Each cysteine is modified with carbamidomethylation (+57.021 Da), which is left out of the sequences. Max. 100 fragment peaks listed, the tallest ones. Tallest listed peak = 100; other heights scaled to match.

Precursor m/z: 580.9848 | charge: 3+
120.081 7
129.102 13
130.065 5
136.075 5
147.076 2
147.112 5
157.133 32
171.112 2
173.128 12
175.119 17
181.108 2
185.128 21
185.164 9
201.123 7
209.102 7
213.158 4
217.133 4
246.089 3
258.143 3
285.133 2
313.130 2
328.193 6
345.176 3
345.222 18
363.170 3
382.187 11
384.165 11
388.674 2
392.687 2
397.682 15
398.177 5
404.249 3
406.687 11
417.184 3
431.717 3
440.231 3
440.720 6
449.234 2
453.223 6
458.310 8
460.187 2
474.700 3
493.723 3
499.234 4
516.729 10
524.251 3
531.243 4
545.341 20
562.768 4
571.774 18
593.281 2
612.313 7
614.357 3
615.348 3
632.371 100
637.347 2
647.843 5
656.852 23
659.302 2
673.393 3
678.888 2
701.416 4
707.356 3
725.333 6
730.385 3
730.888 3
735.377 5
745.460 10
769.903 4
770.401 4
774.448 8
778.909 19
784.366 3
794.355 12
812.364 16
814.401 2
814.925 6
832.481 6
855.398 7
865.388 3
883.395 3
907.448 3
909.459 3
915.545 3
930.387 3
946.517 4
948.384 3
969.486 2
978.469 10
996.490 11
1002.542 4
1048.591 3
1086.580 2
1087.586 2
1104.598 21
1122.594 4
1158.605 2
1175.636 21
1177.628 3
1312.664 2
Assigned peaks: 632.371 = y6, 157.133 = a2, 656.852 = y13^2, 1104.598 = y11, 1175.636 = y12, 185.128 = b2, 545.341 = y5, 778.909 = y15^2, 345.222 = y3, 175.119 = y1, 173.128 = int. SI-CO, 382.187 = int. PFH, 996.490 = b10, 978.469 = b10-H2O, 745.460 = y7, 458.310 = y4, 209.102 = int. HA, 120.081 = imm(F), 201.123 = int. SI, 832.481 = y8, 453.223 = int. APFH, 328.193 = y3-NH3, 647.843 = y13-H2O^2, 770.401 = y15-NH3^2, 769.903 = y15-H2O^2, 614.357 = y6-H2O, 730.888 = y14^2 iso1, 909.459 = b9, 730.385 = y14^2, 615.348 = y6-NH3, 258.143 = int. SIG, 345.176 = int. SSIG, 171.112 = int. IG, 637.347 = b6, 285.133 = int. FH, 1087.586 = y11-H2O iso1, 1158.605 = y12-NH3, 1086.580 = y11-H2O, 181.108 = int. HA-CO
Top hit: IAPFHAGTNSISSIGLR (confidence 99%)
Modifications: none | Molecular formula: C77H125N23O23 | Calculated mass: 1739.9319 Da | Matched intensity: 60% | Backbone bonds with an ion: 12 of 16 | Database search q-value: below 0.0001 | Species: Bacillus atrophaeus | Neutral mass: 1739.933 Da

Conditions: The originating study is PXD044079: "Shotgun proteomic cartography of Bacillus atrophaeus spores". The specimen is from Bacillus atrophaeus ATCC 9372. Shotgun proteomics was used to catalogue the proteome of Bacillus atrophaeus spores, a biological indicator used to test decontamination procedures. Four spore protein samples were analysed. Recorded for this sample: strain: ATCC 9372; material: spores; extract: SDS-PAGE single band, trypsin digest. Protein digestion was performed with trypsin. Mass spectrometer: Q Exactive HF.